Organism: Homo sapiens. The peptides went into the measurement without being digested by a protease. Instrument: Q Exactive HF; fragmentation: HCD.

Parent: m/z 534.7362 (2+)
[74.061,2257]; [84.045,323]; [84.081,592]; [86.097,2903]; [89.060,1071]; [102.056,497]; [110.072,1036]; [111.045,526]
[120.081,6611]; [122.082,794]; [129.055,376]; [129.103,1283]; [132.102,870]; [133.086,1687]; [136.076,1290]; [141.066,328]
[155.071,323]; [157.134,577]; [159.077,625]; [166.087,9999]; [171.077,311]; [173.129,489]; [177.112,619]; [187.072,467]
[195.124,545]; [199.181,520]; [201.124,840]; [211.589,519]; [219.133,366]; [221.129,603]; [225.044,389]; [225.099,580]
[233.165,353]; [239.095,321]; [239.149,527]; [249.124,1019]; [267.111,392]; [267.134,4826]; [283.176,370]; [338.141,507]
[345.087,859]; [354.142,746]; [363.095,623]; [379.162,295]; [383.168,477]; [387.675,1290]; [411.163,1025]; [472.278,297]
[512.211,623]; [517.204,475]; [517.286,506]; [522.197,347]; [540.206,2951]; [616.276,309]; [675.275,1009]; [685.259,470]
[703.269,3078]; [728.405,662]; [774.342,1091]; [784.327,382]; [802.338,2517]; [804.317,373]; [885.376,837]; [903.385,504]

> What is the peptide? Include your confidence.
{"GESHEYVTF": "confident"}

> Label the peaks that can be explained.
{"74.061": "imm. T", "84.045": "imm. E-H2O", "102.056": "imm. E", "110.072": "imm. H", "120.081": "imm. F", "136.076": "imm. Y", "159.077": "a2", "166.087": "y1", "173.129": "int(VT-CO)", "187.072": "b2", "201.124": "int(VT)", "225.099": "int(SH)", "249.124": "y2-H2O", "267.111": "int(HE)", "267.134": "y2", "354.142": "int(ESH)", "383.168": "a4", "411.163": "b4", "512.211": "a5", "517.204": "int(SHEY)", "522.197": "b5-H2O", "540.206": "b5", "675.275": "a6", "685.259": "b6-H2O", "703.269": "b6", "774.342": "a7", "784.327": "b7-H2O", "802.338": "b7", "885.376": "b8-H2O", "903.385": "b8"}